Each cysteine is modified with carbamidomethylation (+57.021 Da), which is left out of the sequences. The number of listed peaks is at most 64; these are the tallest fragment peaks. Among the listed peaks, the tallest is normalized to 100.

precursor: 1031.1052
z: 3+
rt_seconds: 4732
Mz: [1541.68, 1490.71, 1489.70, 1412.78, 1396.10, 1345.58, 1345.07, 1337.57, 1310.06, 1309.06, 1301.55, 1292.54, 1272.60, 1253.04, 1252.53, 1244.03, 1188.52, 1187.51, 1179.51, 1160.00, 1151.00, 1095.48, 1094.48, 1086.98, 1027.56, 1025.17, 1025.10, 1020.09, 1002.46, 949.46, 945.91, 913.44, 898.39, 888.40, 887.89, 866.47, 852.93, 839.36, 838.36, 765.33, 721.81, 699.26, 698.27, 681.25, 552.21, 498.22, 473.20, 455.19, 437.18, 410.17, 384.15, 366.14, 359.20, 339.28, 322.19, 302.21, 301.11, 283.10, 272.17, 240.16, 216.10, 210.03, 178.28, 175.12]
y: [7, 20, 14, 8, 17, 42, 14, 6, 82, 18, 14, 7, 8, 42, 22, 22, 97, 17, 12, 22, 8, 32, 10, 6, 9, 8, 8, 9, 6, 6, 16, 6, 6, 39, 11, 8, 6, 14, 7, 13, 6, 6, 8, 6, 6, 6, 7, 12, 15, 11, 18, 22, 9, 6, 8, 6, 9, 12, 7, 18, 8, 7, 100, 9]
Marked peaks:
y1	175.12
y2	322.19
y10++	721.81
y11++	765.33
y13++	888.40
y14++	945.91
y15++	1002.46
y17++	1095.48
y18++	1160.00
y19++	1188.52
y20++	1253.04
y21++	1310.06
y22++	1345.58
y23++	1396.10
b3	301.11
b5	473.20
y18-H2O++	1151.00
y19-H2O++	1179.51
y20-H2O++	1244.03
y21-NH3++	1301.55
b3-H2O	283.10
b4-H2O	384.15
b5-H2O	455.19
b7-H2O	698.27
b7-NH3	699.26
precursor-H2O+++	1025.10
internal-NT	216.10
Ranking:
1. EGNTANEGEEGLDVFSW[Dioxidation]TEEEEREFR, more likely than not, 80%
2. another sequence or form, less likely, 20%
Neutral mass: 3090.294 Da

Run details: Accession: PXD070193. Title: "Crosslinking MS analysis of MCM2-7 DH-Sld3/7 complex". Source organism: Saccharomyces cerevisiae. The sample: run type: fraction series; material: purified MCM2-7 double hexamer-Sld3/Sld7 protein complex; treatment: BS3 crosslinking; dose: 5 mM BS3; extract: tryptic peptides, size exclusion enriched crosslinked peptides; fraction: SEC fraction 8. The peptides come from proteins digested with trypsin. The experiment used Orbitrap Fusion Lumos as its mass spectrometer.